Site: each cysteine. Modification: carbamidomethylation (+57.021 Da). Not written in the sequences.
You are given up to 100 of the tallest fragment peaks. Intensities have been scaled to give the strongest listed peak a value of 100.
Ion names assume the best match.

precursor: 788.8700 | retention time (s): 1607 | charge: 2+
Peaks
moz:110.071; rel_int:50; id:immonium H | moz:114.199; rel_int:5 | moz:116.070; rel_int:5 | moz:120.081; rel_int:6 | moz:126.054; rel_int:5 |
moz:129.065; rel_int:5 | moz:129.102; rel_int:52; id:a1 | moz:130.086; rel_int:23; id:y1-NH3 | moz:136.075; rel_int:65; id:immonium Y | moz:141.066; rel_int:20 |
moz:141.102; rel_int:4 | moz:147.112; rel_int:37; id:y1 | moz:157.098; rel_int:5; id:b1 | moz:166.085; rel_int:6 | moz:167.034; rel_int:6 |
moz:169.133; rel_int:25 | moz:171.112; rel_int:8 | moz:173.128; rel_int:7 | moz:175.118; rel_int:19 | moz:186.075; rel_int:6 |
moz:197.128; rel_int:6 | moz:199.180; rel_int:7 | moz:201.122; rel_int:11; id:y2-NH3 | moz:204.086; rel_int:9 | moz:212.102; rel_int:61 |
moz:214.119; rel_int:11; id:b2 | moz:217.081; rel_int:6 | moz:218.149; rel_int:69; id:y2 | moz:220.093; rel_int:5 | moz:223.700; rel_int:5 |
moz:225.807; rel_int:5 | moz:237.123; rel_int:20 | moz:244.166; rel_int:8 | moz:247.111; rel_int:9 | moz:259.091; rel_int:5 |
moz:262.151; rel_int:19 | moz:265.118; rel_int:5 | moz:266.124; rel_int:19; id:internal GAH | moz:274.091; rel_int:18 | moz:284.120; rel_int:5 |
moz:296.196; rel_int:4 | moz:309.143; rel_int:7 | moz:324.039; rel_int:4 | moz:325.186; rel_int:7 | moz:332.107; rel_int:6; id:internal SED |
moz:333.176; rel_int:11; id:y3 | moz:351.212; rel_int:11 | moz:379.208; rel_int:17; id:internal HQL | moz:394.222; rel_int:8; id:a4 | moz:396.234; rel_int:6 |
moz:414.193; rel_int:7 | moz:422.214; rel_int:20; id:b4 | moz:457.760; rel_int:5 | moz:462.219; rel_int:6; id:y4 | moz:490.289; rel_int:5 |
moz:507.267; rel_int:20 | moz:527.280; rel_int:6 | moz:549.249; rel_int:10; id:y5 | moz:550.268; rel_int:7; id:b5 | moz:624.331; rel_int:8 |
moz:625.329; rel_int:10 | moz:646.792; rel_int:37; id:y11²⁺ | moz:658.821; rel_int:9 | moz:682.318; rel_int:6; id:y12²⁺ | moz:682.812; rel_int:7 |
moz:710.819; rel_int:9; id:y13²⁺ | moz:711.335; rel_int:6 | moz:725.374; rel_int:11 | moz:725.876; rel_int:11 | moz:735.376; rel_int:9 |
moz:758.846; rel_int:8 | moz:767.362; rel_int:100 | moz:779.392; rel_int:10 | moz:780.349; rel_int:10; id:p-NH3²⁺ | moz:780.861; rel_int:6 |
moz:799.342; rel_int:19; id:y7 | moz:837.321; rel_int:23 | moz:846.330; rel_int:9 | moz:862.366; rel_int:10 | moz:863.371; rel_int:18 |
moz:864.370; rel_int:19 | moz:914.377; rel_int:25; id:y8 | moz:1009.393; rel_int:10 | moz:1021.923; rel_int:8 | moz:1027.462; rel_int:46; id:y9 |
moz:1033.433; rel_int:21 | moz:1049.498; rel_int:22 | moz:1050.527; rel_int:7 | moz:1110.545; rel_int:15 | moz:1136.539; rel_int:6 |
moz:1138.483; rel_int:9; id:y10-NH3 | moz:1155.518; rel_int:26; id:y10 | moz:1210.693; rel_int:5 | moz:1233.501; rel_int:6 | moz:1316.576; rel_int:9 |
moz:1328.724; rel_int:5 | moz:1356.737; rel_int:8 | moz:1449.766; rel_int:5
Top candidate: [Carbamyl]-LGAHQLDSYSEDAK [firm, 99%]
Mods: carbamylation on the N-terminus
Formula: C66H101N19O26
Monoisotopic mass: 1575.7165 Da
Error: +5.7 ppm
Organism: Homo sapiens
Precursor neutral mass: 1575.725 Da

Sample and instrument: Source species: Homo sapiens. Conditions of this sample: material: urine; clinical group: healthy; extract: protein fraction (ultrafiltration retentate, digested); fraction: fraction 3-5; method: LC-MS/MS, Q Exactive. For these spectra the fragmentation method was HCD.